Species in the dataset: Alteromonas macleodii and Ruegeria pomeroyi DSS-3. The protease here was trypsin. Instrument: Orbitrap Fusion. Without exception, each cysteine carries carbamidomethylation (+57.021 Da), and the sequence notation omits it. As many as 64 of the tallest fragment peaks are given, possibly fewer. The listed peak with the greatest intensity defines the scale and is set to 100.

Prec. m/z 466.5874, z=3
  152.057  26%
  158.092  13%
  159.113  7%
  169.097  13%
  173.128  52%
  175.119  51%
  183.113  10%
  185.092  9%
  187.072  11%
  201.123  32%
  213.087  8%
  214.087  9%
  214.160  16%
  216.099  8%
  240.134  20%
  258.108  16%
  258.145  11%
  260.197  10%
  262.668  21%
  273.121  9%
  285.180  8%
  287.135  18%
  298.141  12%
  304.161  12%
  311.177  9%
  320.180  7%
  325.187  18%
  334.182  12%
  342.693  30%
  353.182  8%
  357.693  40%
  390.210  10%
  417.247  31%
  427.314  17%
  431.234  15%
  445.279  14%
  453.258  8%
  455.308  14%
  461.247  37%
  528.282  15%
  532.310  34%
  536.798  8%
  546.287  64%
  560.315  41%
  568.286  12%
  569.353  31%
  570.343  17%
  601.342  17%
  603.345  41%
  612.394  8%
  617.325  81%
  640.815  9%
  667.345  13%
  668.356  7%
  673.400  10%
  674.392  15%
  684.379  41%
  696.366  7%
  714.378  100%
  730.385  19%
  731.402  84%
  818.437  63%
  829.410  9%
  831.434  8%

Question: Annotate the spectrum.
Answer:
175.119 → y1 +R
304.161 → y2 +E
417.247 → y3 +L
546.287 → y4 +E
617.325 → y5 +A
714.378 → y6 +P
357.693 → y6²⁺
829.410 → y7 +D
455.308 → b4
569.353 → b5 +N
285.180 → b5²⁺
684.379 → b6 +D
342.693 → b6²⁺
158.092 → y1-NH3
287.135 → y2-NH3
528.282 → y4-H2O
696.366 → y6-H2O
334.182 → b6-NH3²⁺
427.314 → a4
169.097 → int PA
185.092 → int DP-CO
213.087 → int DP
298.141 → int PAE

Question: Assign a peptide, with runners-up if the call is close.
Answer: RKAVNDPAELER (99%)
Further peaks fit a co-eluting peptide: LSGAASGQLK (2+, m/z 466.26): b2 201.123, b3 258.145, y2 260.197, y4 445.279, y5 532.310, y6 603.345, y8 731.402, y9 818.437